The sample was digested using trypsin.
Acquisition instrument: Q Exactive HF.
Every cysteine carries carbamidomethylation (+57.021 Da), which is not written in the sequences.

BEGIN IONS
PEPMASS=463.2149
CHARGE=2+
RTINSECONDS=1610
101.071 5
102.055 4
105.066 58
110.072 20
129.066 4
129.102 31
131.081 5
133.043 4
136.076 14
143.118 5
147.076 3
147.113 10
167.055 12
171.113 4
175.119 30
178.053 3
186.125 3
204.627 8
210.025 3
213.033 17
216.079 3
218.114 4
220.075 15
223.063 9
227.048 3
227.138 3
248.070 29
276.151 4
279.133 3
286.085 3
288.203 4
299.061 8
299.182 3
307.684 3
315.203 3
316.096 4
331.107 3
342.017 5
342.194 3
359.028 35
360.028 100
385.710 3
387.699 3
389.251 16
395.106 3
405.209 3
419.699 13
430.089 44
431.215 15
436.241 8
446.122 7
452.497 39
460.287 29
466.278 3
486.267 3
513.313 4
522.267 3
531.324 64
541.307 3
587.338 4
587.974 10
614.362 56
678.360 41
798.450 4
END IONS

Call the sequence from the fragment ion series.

Taking the precursor at m/z 463.2149 with its charge of 2+, we get a neutral mass of 924.415 Da.

y series, reading in from the C-terminus, initial value water plus a proton (19.018):
y1 175.119: +156.101 = R
y2 288.203: +113.084 = L/I
y3 389.251: +101.048 = T
y4 460.287: +71.036 = A
y5 531.324: +71.037 = A
y6 678.360: +147.036 = M(+15.99)
The gap from the last y ion to the whole peptide (MH+) is 247.06, which corresponds to possibly C(+57.02) + S

Start at 1.007 (a proton) and follow the b series from the N-terminus:
b2 248.070: +247.063 = possibly C(+57.02) + S
b3 395.106: +147.036 = M(+15.99)

What the steps support is [gap 247.063]M(ox)AATLR; they leave the rest open. Read L as L or I.

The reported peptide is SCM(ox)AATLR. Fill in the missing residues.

- SC(cam): calculated 247.063, observed 247.063
Peptide mass: 924.416 Da (calculated).

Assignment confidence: 0.99
Interpreted peaks:
y1: 175.119
y2: 288.203
y3: 389.251
y4: 460.287
y5: 531.324
y6: 678.360
y7 2+: 419.699
b2: 248.070
b3: 395.106
y5-H2O: 513.313
y6-CH4SO: 614.362
y7-CH4SO 2+: 387.699
b3-CH4SO: 331.107
a2: 220.075
parent-CH4SO 2+: 431.215
imm. C(cam): 133.043